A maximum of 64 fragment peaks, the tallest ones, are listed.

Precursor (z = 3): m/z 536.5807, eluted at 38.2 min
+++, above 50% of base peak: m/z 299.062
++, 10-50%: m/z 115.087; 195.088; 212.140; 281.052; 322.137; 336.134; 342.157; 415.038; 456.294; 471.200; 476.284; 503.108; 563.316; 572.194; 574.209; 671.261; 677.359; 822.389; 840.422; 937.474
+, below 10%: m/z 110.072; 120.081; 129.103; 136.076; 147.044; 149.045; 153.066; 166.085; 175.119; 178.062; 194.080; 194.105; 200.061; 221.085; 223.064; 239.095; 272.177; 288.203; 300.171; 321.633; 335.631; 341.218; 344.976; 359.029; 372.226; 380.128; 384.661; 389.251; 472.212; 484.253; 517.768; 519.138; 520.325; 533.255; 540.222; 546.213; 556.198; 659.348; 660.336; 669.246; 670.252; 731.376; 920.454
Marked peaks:
175.12: y1
288.20: y2
389.25: y3
476.28: y4
563.32: y5
677.36: y6
840.42: y7
937.47: y8
517.77: y9++
574.21: b4
671.26: b5
336.13: b5++
384.66: b6++
372.23: y3-NH3
659.35: y6-H2O
660.34: y6-NH3
920.45: y8-NH3
556.20: b4-H2O
546.21: a4
110.07: H immonium
120.08: F immonium
136.08: Y immonium
Ranked matches: {"HFEC[Carbamidomethyl]PPYNSSTIR": "99%"}
Mods: carbamidomethylation on C4
Matched intensity: 37%
Bond coverage: 9 of 12
Organism: Homo sapiens

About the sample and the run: Organism: Homo sapiens. Which fragmentation method? HCD.